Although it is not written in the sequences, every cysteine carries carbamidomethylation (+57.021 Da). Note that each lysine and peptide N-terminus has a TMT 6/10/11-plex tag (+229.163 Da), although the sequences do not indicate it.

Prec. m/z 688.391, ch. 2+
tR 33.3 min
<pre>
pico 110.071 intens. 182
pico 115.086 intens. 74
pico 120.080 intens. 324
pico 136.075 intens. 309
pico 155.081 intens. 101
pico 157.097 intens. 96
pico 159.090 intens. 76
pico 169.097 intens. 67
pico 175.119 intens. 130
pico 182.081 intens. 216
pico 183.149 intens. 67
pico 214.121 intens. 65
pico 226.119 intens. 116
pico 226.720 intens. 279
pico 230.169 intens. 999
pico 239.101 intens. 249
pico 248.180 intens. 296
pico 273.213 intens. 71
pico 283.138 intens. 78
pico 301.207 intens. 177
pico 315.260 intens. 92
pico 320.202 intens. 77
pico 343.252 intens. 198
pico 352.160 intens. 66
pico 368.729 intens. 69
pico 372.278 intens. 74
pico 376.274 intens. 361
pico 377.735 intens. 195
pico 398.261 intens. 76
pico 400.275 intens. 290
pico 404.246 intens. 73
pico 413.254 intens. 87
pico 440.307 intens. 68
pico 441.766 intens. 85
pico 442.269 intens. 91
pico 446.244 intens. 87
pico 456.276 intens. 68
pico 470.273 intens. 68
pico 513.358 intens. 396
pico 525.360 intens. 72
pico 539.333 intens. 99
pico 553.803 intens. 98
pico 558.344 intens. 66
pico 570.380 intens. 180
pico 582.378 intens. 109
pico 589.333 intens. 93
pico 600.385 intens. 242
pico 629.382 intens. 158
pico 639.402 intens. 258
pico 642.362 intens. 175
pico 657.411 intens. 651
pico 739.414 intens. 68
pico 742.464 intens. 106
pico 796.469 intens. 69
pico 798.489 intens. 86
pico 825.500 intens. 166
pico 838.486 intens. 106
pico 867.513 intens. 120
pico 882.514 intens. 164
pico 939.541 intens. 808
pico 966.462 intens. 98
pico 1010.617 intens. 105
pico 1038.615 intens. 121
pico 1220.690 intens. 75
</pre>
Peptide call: AVLSGPAGGVVGY
Conf.: 99%
PTMs: only the fixed ones | Elemental formula: C60[13C]4H103N14[15N]O18 | Monoisotopic mass: 1374.7710 Da | Explained intensity: 53% | Cleavages seen: 11 of 12 | Peptide ends: one end was not made by the enzyme
Fragment ions: {"136.075": "imm. Y", "182.081": "y1", "214.121": "internal GGV", "226.119": "internal GPA", "230.169": "tag ion", "239.101": "y2", "273.213": "a1", "283.138": "internal GPAG", "301.207": "b1", "372.278": "a2", "400.275": "b2", "513.358": "b3", "582.378": "b4-H2O", "600.385": "b4", "639.402": "b5-H2O", "657.411": "b5", "825.500": "b7", "882.514": "b8", "939.541": "b9", "1010.617": "a10", "1038.615": "b10"}

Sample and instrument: The sample was prepared from Arabidopsis thaliana. Sample details: material: whole seedlings. Digestion was done with trypsin. The spectra come from Q Exactive, and fragmentation was by HCD.